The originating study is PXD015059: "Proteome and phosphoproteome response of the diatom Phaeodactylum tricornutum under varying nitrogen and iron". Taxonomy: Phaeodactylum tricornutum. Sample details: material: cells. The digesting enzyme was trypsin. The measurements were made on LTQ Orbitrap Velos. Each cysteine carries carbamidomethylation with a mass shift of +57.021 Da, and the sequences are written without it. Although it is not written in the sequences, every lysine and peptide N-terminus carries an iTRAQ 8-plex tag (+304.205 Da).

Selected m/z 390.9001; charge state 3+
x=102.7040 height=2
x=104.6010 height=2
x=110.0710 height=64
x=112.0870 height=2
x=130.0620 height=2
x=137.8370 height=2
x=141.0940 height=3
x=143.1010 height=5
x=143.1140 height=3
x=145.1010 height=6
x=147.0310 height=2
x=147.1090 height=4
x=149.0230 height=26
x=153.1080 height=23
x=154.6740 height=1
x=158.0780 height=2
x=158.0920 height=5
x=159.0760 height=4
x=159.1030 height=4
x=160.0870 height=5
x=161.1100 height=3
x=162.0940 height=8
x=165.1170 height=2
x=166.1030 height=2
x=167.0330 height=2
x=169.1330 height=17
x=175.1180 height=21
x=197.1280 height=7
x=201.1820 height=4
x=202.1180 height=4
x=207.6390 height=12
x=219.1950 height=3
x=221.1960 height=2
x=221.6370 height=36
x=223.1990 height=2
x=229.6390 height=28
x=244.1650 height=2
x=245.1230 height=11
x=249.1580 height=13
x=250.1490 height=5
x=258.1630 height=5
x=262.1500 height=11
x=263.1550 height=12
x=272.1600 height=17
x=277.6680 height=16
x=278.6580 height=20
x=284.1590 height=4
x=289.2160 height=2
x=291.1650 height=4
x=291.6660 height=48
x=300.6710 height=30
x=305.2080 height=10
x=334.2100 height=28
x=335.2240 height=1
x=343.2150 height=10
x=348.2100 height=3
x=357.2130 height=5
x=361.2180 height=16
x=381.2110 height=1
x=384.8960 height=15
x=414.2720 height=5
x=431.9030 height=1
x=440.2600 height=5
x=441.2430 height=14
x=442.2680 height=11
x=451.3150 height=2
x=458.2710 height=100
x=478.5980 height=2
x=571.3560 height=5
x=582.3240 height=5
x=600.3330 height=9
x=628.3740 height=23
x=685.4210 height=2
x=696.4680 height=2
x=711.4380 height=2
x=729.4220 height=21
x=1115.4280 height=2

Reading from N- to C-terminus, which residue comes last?
R = arginine.

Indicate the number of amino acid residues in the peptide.
Its length is 8 residues.

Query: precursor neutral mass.
1169.678 Da, where the mass equals 3 times (m/z − 1.00728).

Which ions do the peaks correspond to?
175.1180 -> y1 +R | 262.1500 -> y2 +S | 361.2180 -> y3 +V | 458.2710 -> y4 +P | 229.6390 -> y4++ | 571.3560 -> y5 +I | 628.3740 -> y6 +G | 729.4220 -> y7 +T | 442.2680 -> b1 +H | 221.6370 -> b1++ | 272.1600 -> b2++ +T | 600.3330 -> b3 +G | 300.6710 -> b3++ | 357.2130 -> b4++ +I | 158.0920 -> y1-NH3 | 245.1230 -> y2-NH3 | 440.2600 -> y4-H2O | 441.2430 -> y4-NH3 | 277.6680 -> y5-NH3++ | 263.1550 -> b2-H2O++ | 582.3240 -> b3-H2O | 291.6660 -> b3-H2O++ | 348.2100 -> b4-H2O++ | 414.2720 -> a1 | 384.8960 -> p-H2O+++ | 159.0760 -> TG internal | 169.1330 -> PV-CO internal | 197.1280 -> PV internal | 284.1590 -> PVS internal | 110.0710 -> H immonium | 112.0870 -> R-NH3 immonium

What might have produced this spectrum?
HTGIPVSR [secure]

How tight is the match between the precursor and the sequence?
Calculated m/z: 390.9014; error: -3.3 ppm.

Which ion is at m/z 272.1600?
The signal at m/z 272.1600 is annotated b2++: the first 2 residues (HT), charge 2+.

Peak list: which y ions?
y1, y2, y3, y4, y5, y6 and y7.